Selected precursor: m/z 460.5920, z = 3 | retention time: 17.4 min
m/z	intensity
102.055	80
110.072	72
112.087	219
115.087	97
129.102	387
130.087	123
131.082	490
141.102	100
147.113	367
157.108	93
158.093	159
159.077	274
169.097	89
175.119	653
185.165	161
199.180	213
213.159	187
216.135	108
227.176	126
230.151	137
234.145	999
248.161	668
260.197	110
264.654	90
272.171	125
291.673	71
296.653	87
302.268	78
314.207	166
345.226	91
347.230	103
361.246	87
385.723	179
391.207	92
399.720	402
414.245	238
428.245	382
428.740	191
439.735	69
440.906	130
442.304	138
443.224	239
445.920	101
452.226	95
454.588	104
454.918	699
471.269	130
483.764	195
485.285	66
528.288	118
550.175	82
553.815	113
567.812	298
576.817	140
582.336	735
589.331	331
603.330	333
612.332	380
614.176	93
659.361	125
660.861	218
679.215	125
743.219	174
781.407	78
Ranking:
- RATAAGNRPAPAAR (prob. 99%)
Modifications: none
Elemental formula: C56H98N24O17
Calculated monoisotopic mass: 1378.7542 Da
Explained intensity: 39%
Bond coverage: 9 of 13
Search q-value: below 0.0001
Neutral mass: 1378.754 Da
Interpreted peaks:
112.087  imm. R-NH3
157.108  y1-H2O
158.093  y1-NH3
175.119  y1
291.673  y6^2
391.207  b8-NH3^2
399.720  b8^2
414.245  y4
439.735  b9-NH3^2
454.588  prec-H2O^3
454.918  prec-NH3^3
471.269  b5
483.764  b10^2
485.285  y5
528.288  b6
567.812  b12^2
576.817  y12^2
582.336  y6
603.330  b13^2
612.332  y13^2
781.407  b8-NH3

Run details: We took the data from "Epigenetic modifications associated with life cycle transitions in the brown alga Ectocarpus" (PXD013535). Derived from Ectocarpus siliculosus. Enzyme: trypsin. Fragmentation by HCD; spectra measured on Q Exactive HF-X.